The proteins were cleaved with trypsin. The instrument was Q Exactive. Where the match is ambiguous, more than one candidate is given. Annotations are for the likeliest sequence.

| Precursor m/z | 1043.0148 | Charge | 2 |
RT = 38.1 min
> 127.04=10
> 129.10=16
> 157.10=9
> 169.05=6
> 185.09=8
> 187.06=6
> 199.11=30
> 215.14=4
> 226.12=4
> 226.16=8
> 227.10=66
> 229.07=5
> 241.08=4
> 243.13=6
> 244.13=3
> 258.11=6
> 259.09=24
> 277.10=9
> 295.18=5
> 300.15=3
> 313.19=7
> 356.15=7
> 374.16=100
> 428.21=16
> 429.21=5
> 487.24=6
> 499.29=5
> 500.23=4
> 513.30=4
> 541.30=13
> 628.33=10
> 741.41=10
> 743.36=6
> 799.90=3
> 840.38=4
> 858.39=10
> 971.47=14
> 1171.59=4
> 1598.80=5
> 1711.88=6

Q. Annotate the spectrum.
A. 277.10: y2 +EE; 374.16: y3 +P; 487.24: y4 +I; 185.09: b2 +SP; 313.19: b3 +K; 428.21: b4 +D; 541.30: b5 +I; 628.33: b6 +S; 743.36: b7 +D; 858.39: b8 +D; 971.47: b9 +I; 1598.80: b15; 799.90: b15++; 1711.88: b16 +I; 259.09: y2-H2O; 356.15: y3-H2O; 295.18: b3-H2O; 840.38: b8-H2O; 157.10: a2; 513.30: a5; 199.11: int. PE-CO; 215.14: int. EI-CO; 226.16: int. PK; 227.10: int. PE; 243.13: int. EI; 244.13: int. KD; 258.11: int. AGE; 300.15: int. GEI

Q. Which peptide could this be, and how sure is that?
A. SPKDISDDIKAGEIEIPEE (confidence 99%)

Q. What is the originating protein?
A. 60S ribosomal protein L12 (AA0117_g1226, A0A177DYG5, Alternaria alternata), residues 147 to 165.

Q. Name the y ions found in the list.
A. y2, y3 and y4.

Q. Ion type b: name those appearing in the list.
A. b2, b3, b4, b5, b6, b7, b8, b9, b15 and b16.